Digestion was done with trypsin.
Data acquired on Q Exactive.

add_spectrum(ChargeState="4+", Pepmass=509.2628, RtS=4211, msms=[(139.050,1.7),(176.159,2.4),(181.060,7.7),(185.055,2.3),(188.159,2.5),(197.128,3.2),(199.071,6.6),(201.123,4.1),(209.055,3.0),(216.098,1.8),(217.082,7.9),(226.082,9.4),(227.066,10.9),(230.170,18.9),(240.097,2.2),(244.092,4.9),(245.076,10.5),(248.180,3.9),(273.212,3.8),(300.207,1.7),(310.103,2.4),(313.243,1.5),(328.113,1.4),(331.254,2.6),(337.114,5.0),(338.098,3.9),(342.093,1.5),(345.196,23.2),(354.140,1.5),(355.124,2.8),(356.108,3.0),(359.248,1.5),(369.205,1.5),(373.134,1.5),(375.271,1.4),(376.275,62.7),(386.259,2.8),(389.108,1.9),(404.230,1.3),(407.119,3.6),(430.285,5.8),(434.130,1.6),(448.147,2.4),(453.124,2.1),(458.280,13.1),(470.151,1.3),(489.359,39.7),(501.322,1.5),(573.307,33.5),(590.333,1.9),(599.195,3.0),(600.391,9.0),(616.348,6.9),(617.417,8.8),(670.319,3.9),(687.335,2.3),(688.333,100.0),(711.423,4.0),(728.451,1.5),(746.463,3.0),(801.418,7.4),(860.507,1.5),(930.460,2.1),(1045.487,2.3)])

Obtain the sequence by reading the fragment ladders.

The precursor appears at m/z 509.2628 with charge 4+; its neutral mass is 2033.022 Da.

Here is the y series, read from the C-terminus and starting from water plus a proton (19.018):
y1 376.275: +357.257 = K(+229.16)
y2 489.359: +113.084 = L/I
y3 617.417: +128.058 = Q
y4 746.463: +129.046 = E
y5 860.507: +114.044 = N
Spacing between the final y ion and MH+: 1173.52 = residues not identified by this step

The b ions, taken from the N-terminus, build up from a proton (1.007):
b1 345.196: +344.189 = D with the terminal +229.16
b2 458.280: +113.084 = L/I
b3 573.307: +115.027 = D
b4 688.333: +115.026 = D
b5 801.418: +113.085 = L/I
b6 930.460: +129.042 = E
b7 1045.487: +115.027 = D

The complement of y 860.507 lies 129.04 from b 1045.487: E

[TMT6plex]-DLDDIEDENEQLK[TMT6plex] is the matched peptide, and its calculated mass is 2033.021 Da. Telling L from I takes more than these masses.

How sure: almost certain, 99%
Ion assignments:
  688.333 b4
  376.275 y1
  489.359 y2
  573.307 b3
  345.196 b1
  230.170 cleaved tag
  458.280 b2
  227.066 int ED-H2O
  245.076 int ED
  226.082 int EN-H2O
  600.391 y3-NH3
  617.417 y3
  217.082 int ED-CO
  801.418 b5
  430.285 a2
  244.092 int EN
  670.319 b4-H2O
  746.463 y4
  355.124 int ENE-H2O
  1045.487 b7
  930.460 b6
  216.098 int EN-CO
  860.507 y5
  359.248 y1-NH3
  373.134 int ENE
  728.451 y4-H2O